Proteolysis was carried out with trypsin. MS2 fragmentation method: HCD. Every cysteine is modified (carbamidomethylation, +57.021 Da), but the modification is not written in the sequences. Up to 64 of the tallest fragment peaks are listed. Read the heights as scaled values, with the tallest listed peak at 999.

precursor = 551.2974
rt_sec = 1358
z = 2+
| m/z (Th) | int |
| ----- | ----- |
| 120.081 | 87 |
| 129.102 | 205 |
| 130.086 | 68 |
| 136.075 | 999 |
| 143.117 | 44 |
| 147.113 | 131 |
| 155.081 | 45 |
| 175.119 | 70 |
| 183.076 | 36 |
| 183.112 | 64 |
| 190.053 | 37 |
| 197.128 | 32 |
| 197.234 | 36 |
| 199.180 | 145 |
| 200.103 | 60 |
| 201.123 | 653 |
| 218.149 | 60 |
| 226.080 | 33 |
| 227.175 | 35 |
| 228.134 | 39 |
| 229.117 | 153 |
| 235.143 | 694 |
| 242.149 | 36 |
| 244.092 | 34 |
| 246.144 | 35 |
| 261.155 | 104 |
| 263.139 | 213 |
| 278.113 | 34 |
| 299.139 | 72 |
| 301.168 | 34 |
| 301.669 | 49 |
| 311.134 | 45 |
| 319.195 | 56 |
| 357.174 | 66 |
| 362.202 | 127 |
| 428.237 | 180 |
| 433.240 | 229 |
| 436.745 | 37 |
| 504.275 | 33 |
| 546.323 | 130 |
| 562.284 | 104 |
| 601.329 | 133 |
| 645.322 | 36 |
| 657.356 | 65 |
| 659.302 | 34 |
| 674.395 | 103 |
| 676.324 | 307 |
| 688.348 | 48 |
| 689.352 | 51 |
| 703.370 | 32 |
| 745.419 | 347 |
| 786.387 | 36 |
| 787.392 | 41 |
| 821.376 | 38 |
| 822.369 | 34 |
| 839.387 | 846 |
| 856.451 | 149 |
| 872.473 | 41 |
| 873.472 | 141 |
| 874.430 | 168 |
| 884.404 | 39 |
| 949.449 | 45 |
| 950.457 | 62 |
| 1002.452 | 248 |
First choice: DLQAQLNTAK
Confidence: secure
Calculated monoisotopic mass: 1100.5826 Da; Explained intensity: 31%; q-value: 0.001; Order not shown by the fragments: D1-L2, A4-Q5
Peaks accounted for: [(129.102, "y1-H2O"), (130.086, "y1-NH3"), (147.113, "y1"), (201.123, "a2"), (218.149, "y2"), (229.117, "b2"), (319.195, "y3"), (357.174, "b3"), (428.237, "y8-H2O(2+)"), (433.240, "y4"), (546.323, "y5"), (657.356, "y6-NH3"), (745.419, "y7"), (856.451, "y8-NH3"), (873.472, "y8")]